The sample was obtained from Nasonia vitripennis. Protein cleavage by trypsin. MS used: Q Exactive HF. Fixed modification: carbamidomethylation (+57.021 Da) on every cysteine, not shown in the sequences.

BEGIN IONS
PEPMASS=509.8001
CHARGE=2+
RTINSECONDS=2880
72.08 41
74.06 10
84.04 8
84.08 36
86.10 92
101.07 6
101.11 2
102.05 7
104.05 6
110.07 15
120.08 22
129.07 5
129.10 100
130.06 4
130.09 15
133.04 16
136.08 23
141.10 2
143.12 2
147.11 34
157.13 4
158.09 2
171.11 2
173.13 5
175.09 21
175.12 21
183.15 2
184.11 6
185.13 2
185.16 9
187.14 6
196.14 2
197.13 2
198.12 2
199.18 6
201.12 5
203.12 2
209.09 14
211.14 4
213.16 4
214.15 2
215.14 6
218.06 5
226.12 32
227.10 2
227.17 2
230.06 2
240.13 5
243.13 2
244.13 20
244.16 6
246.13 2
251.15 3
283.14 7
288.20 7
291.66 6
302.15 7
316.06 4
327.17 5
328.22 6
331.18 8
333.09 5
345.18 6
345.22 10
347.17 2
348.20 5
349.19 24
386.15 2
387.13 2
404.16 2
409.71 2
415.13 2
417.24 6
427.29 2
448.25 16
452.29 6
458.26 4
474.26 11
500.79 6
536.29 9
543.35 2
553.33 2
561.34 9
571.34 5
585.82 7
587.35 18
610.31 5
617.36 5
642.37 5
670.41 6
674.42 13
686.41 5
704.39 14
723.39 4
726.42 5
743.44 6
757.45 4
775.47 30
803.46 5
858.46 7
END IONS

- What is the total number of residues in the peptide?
  Number of residues: 8.

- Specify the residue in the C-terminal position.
  Lysine (K).

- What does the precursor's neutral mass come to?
  Neutral mass = 2 × (m/z − 1.00728) = 1017.586 Da.

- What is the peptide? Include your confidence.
  DKTLIVW[Oxidation]K - 90%

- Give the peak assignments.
  129.10,y1-H2O
86.10,imm(L/I)
72.08,imm(V)
84.08,imm(K-NH3)
147.11,y1
226.12,b2-H2O
775.47,y6
349.19,y2
244.13,b2
448.25,y3
130.09,y1-NH3
674.42,y5
74.06,imm(T)
561.34,y4
331.18,y2-H2O
345.18,b3
328.22,internal TLI
500.79,parent-H2O^2
452.29,y7^2
670.41,b6
327.17,b3-H2O
571.34,b5
757.45,y6-H2O
458.26,b4
227.10,b2-NH3
543.35,a5
553.33,b5-H2O
427.29,internal TLIV
101.11,imm(K)

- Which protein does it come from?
  Small ribosomal subunit protein RACK1 (100117752, A0A7M7QRJ8), residues 37 to 44.

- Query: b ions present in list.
  b2, b3, b4, b5 and b6.

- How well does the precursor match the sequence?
  Taking 509.8002 as the calculated m/z, the error equals -0.2 ppm.